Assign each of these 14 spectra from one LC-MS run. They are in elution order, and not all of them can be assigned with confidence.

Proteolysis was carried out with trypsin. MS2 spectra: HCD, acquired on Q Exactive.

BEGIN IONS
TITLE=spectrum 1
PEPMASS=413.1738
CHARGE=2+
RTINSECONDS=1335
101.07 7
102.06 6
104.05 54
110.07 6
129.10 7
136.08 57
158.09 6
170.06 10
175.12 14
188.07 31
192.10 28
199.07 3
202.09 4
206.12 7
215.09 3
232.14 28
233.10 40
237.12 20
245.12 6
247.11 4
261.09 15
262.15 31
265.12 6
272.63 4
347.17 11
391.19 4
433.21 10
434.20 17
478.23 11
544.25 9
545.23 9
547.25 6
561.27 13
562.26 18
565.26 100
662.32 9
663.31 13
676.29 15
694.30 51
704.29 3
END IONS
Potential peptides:
- MESSESR - 99%
Modified residues: none | Precursor error: -0.5 ppm | Neutral mass: 824.333 Da
Marked peaks: 175.12: y1 +R, 262.15: y2 +S, 391.19: y3 +E, 478.23: y4 +S, 565.26: y5 +S, 694.30: y6 +E, 261.09: b2 +ME, 158.09: y1-NH3, 245.12: y2-NH3, 547.25: y5-H2O, 676.29: y6-H2O, 233.10: a2, 102.06: imm(E), 104.05: imm(M)

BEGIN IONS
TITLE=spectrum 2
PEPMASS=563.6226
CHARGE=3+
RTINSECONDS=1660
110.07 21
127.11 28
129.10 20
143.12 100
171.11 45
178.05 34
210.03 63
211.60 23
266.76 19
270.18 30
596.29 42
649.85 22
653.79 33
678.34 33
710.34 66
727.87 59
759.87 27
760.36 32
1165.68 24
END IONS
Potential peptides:
- GLVLDHGTRHPDM(ox)PK - 90%
Modified residues: oxidation on M13 | Precursor error: -0.3 ppm | Neutral mass: 1687.846 Da
Marked peaks: 596.29: y10++, 653.79: y11++ +D, 710.34: y12++ +L, 759.87: y13++ +V, 171.11: b2 +GL, 270.18: b3 +V, 129.10: y1-H2O, 678.34: y12-CH4SO++, 727.87: y13-CH4SO++, 143.12: a2, 110.07: imm(H)

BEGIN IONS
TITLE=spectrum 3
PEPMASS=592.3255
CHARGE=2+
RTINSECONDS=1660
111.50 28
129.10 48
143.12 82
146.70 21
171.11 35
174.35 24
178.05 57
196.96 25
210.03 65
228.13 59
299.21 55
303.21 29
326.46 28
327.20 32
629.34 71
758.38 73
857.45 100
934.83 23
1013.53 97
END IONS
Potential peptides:
- AVGVVENPDRK - 99%
Modified residues: none | Precursor error: +0.6 ppm | Neutral mass: 1182.636 Da
Marked peaks: 303.21: y2 +RK, 629.34: y5 +NPD, 758.38: y6 +E, 857.45: y7 +V, 171.11: b2 +AV, 228.13: b3 +G, 327.20: b4 +V, 129.10: y1-H2O, 143.12: a2

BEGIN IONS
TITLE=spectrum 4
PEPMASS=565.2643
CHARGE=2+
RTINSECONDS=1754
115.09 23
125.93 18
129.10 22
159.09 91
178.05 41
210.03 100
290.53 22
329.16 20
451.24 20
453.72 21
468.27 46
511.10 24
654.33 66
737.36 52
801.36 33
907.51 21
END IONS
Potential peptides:
- AAWM(ox)ADHGVR - 90%
Modified residues: oxidation on M4 | Precursor error: +0.5 ppm | Neutral mass: 1128.514 Da
Marked peaks: 468.27: y4, 654.33: y6 +AD, 801.36: y7 +M(ox), 329.16: b3 +AAW, 451.24: y4-NH3, 737.36: y7-CH4SO, 115.09: a2, 159.09: imm(W)

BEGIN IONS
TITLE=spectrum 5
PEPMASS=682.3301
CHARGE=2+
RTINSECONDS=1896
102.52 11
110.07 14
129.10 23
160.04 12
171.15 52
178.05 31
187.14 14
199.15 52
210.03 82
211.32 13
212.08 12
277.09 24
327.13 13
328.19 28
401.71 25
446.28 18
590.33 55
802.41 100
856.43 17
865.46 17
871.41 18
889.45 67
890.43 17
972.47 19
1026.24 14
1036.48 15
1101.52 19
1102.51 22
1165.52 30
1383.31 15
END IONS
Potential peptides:
- VVEM(ox)SPDGSGTLR - 99%
Modified residues: oxidation on M4 | Precursor error: +0.5 ppm | Neutral mass: 1362.646 Da
Marked peaks: 446.28: y4, 590.33: y6 +GS, 802.41: y8 +PD, 401.71: y8++, 889.45: y9 +S, 1036.48: y10 +M(ox), 1165.52: y11 +E, 199.15: b2 +VV, 328.19: b3 +E, 1101.52: y11-CH4SO, 171.15: a2, 277.09: int EM(ox), 1102.51: y11-CH4SO M+1

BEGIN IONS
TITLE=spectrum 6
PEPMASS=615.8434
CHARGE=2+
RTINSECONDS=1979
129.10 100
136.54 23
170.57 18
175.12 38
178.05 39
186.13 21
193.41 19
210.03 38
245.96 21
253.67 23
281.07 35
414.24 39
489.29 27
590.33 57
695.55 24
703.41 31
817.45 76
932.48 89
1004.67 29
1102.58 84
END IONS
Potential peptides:
- KGIDNLTTNVR - 99%
Modified residues: none | Precursor error: -0.4 ppm | Neutral mass: 1229.672 Da
Marked peaks: 175.12: y1 +R, 489.29: y4 +TNV, 590.33: y5 +T, 703.41: y6 +L, 817.45: y7 +N, 932.48: y8 +D, 1102.58: y10 +GI, 186.13: b2 +KG, 414.24: b4 +ID

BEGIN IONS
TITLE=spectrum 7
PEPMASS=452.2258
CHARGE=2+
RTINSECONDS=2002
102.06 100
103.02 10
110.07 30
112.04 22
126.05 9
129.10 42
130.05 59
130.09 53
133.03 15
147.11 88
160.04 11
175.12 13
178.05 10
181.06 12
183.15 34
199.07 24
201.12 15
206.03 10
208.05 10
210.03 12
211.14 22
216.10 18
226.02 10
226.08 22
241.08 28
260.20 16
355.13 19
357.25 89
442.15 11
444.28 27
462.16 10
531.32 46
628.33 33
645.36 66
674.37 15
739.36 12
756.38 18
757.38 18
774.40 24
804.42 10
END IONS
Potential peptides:
- (ac)-SENSSPIK - 99%
Modified residues: acetylation on the N-terminus | Precursor error: +2.8 ppm | Neutral mass: 902.437 Da
Marked peaks: 147.11: y1 +K, 260.20: y2 +I, 357.25: y3 +P, 444.28: y4 +S, 531.32: y5 +S, 645.36: y6 +N, 774.40: y7 +E, 130.05: b1 +(ac)-S, 129.10: y1-H2O, 130.09: y1-NH3, 628.33: y6-NH3, 756.38: y7-H2O, 757.38: y7-NH3, 241.08: b2-H2O, 355.13: b3-H2O, 442.15: b4-H2O, 102.06: a1, 183.15: int PI-CO, 211.14: int PI

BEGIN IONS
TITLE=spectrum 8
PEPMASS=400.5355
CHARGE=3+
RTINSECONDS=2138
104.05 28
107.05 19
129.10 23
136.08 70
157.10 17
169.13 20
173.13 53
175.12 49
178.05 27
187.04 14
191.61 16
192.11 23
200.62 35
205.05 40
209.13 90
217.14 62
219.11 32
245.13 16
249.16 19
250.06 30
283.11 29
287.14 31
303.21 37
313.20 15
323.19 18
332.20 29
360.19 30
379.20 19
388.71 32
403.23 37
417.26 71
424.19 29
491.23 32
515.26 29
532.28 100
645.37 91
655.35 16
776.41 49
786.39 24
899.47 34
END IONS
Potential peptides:
- M(ox)YLMLDNKR - 99%
Modified residues: oxidation on M1 | Precursor error: +0.7 ppm | Neutral mass: 1198.585 Da
Marked peaks: 175.12: y1 +R, 303.21: y2 +K, 417.26: y3 +N, 209.13: y3++, 532.28: y4 +D, 645.37: y5 +L, 323.19: y5++, 776.41: y6 +M, 388.71: y6++, 424.19: b3 +M(ox)YL, 200.62: y3-NH3++, 515.26: y4-NH3, 360.19: b3-CH4SO, 491.23: b4-CH4SO, 283.11: a2, 379.20: precursor-CH4SO+++, 217.14: int LM-CO, 245.13: int LM, 104.05: imm(M), 136.08: imm(Y)

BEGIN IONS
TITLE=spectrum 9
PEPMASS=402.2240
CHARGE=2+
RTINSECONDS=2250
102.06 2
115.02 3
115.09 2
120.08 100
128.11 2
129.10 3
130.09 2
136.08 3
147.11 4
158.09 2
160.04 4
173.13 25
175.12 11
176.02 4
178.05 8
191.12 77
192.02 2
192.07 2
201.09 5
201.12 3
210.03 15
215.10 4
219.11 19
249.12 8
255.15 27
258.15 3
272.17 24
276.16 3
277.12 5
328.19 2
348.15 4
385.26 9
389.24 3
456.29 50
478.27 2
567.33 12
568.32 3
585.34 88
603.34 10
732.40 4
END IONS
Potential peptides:
- AFEAIPR - 99%
Modified residues: none | Precursor error: -0.4 ppm | Neutral mass: 802.433 Da
Marked peaks: 175.12: y1 +R, 272.17: y2 +P, 385.26: y3 +I, 456.29: y4 +A, 585.34: y5 +E, 732.40: y6 +F, 219.11: b2 +AF, 348.15: b3 +E, 158.09: y1-NH3, 255.15: y2-NH3, 567.33: y5-H2O, 191.12: a2, 201.09: int EA, 249.12: int FE-CO, 277.12: int FE, 102.06: imm(E), 120.08: imm(F)

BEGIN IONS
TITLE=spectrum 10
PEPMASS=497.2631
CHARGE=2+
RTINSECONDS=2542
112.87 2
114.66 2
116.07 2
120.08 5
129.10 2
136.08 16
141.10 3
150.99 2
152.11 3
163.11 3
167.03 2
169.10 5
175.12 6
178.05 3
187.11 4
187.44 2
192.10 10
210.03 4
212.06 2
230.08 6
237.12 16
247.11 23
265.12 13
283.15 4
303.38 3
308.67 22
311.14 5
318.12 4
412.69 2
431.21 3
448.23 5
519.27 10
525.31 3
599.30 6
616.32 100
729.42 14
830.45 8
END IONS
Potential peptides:
- YTIPAIC(cam)R - 99%
Modified residues: carbamidomethylation on C7 | Precursor error: +0.3 ppm | Neutral mass: 992.512 Da
Marked peaks: 175.12: y1 +R, 448.23: y3 +IC(cam), 519.27: y4 +A, 616.32: y5 +P, 308.67: y5++, 830.45: y7 +TI, 265.12: b2 +YT, 318.12: y2-NH3, 431.21: y3-NH3, 599.30: y5-NH3, 247.11: b2-H2O, 237.12: a2, 141.10: int PA-CO, 169.10: int PA, 136.08: imm(Y)

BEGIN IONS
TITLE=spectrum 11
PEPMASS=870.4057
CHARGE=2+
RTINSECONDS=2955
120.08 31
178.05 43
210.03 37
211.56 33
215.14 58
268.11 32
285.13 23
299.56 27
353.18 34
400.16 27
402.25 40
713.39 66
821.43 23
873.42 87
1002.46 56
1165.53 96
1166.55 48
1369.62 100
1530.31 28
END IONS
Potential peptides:
- EIQGFYEC(cam)PVDNLR - 90%
Modified residues: carbamidomethylation on C8 | Precursor error: -0.9 ppm | Neutral mass: 1738.797 Da
Marked peaks: 402.25: y3 +NLR, 713.39: y6 +PVD, 873.42: y7 +C(cam), 1002.46: y8 +E, 1165.53: y9 +Y, 1369.62: y11 +GF, 353.18: b3-H2O, 215.14: a2, 120.08: imm(F)

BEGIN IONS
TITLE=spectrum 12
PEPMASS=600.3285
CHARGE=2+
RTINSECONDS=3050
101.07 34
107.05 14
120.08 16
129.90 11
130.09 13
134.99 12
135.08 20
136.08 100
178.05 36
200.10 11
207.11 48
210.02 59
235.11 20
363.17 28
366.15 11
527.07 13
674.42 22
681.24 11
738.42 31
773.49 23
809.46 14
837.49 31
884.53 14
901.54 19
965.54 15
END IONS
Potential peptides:
- YAQVAM(ox)FLLK - 90%
Modified residues: oxidation on M6 | Precursor error: +0.4 ppm | Neutral mass: 1198.642 Da
Marked peaks: 738.42: y6, 837.49: y7 +V, 965.54: y8 +Q, 235.11: b2 +YA, 363.17: b3 +Q, 130.09: y1-NH3, 674.42: y6-CH4SO, 773.49: y7-CH4SO, 207.11: a2, 200.10: int AQ, 366.15: int AM(ox)F, 101.07: imm(Q), 120.08: imm(F), 136.08: imm(Y)

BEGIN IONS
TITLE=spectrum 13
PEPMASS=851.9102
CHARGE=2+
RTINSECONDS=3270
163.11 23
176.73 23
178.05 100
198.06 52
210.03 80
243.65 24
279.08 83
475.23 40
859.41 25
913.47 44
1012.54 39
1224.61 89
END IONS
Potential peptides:
- MM(ox)LSPDVPLLDGNER - 45%
- M(ox)MLSPDVPLLDGNER - 40%
Neutral mass: 1701.806 Da
Marked peaks (best match): 475.23: y4, 913.47: y8, 1012.54: y9 +V, 1224.61: y11 +PD, 279.08: b2 +MM(ox)

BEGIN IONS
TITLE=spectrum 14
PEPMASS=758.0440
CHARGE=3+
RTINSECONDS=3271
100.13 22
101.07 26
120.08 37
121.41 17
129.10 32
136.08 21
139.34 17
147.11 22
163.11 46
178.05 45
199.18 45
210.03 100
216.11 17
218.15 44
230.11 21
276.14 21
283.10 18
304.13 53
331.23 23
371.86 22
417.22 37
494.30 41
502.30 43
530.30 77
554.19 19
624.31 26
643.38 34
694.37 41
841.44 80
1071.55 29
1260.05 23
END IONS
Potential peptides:
- LIM(ox)GVIGDQGDSTQFAEYIAK - 90%
Modified residues: oxidation on M3 | Precursor error: +0.4 ppm | Neutral mass: 2271.110 Da
Marked peaks: 147.11: y1 +K, 218.15: y2 +A, 331.23: y3 +I, 494.30: y4 +Y, 694.37: y6 +AE, 841.44: y7 +F, 530.30: b5, 643.38: b6 +I, 129.10: y1-H2O, 199.18: a2, 502.30: a5, 230.11: int TQ, 304.13: int M(ox)GV, 417.22: int IM(ox)GV, 101.07: imm(Q), 120.08: imm(F), 136.08: imm(Y)